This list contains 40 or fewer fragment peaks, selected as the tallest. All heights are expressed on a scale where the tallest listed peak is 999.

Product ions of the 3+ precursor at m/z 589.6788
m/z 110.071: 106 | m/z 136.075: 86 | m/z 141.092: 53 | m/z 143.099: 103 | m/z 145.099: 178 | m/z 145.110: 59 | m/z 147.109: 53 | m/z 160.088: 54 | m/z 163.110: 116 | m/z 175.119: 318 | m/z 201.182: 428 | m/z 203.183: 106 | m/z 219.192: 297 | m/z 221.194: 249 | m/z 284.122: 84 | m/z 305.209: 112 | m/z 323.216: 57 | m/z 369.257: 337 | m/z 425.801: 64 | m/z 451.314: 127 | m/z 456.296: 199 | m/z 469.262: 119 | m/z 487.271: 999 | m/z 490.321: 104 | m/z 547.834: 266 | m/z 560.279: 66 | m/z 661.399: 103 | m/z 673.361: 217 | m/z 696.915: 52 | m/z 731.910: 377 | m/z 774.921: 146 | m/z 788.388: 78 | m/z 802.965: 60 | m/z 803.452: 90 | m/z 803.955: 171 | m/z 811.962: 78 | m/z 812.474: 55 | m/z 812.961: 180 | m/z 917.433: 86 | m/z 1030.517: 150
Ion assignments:
- 175.119: y1 +R
- 560.279: y5
- 673.361: y6 +I
- 788.388: y7 +D
- 917.433: y8 +E
- 1030.517: y9 +L
- 369.257: b1 2+ +[+304.2054]-K[+304.2054]
- 425.801: b2 2+ +L
- 490.321: b3 2+ +E
- 547.834: b4 2+ +D
- 661.399: b6 2+ +IN
- 696.915: b7 2+ +A
Shortlist:
#1 [+304.2054]-K[+304.2054]LEDINAAER (99%)
Monoisotopic mass: 1766.0148 Da; Error: -0.1 ppm; Order taken from the database: A8-E9

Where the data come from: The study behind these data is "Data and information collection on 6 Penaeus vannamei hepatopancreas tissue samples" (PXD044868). Source organism: Penaeus vannamei. The sample: material: hepatopancreas; treatment: white spot syndrome virus infection; time: 12 h post infection. The digest was prepared with trypsin. Which instrument? Q Exactive HF.